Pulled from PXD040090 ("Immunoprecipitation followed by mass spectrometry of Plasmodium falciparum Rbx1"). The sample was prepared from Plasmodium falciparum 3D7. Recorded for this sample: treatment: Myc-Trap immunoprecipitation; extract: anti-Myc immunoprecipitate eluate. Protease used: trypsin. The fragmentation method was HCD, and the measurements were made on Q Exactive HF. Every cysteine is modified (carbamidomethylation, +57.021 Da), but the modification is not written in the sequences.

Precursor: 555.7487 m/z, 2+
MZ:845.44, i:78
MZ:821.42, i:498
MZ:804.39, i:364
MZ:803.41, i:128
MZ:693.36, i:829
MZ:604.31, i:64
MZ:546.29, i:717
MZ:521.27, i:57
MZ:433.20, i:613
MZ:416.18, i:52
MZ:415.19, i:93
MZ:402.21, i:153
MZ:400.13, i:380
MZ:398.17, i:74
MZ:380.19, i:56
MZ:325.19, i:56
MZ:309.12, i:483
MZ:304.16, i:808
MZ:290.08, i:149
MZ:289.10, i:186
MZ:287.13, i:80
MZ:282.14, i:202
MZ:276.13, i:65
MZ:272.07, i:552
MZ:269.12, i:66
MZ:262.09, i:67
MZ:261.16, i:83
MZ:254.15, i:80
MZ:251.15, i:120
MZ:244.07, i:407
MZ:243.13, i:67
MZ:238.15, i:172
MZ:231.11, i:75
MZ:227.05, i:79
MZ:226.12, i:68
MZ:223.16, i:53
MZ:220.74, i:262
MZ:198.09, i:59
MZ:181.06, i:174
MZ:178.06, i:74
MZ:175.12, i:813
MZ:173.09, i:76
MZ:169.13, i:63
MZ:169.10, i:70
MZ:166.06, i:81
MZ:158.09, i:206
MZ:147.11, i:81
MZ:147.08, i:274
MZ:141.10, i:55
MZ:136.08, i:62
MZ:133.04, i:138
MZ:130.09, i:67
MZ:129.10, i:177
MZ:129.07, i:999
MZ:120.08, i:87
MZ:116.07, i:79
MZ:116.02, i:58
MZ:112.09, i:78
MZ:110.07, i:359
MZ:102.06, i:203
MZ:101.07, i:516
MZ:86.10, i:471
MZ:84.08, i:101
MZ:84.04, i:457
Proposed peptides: {"ECQFLEER": "99%"}
Share of listed intensity explained: 62%; Protein match: Malate:quinone oxidoreductase (PF3D7_0616800, C6KT09); Observed mass: 1109.483 Da
Matched peaks:
84.04,imm E-H2O
86.10,imm L/I
101.07,imm Q
102.06,a1
112.09,imm R-NH3
120.08,imm F
133.04,imm C(cam)
158.09,y1-NH3
175.12,y1
243.13,internal LE
262.09,a2
272.07,b2-H2O
276.13,internal QF
287.13,y2-NH3
289.10,internal CQ
290.08,b2
304.16,y2
400.13,b3-H2O
402.21,y6-H2O++
415.19,y3-H2O
416.18,y3-NH3
433.20,y3
546.29,y4
693.36,y5
803.41,y6-H2O
804.39,y6-NH3
821.42,y6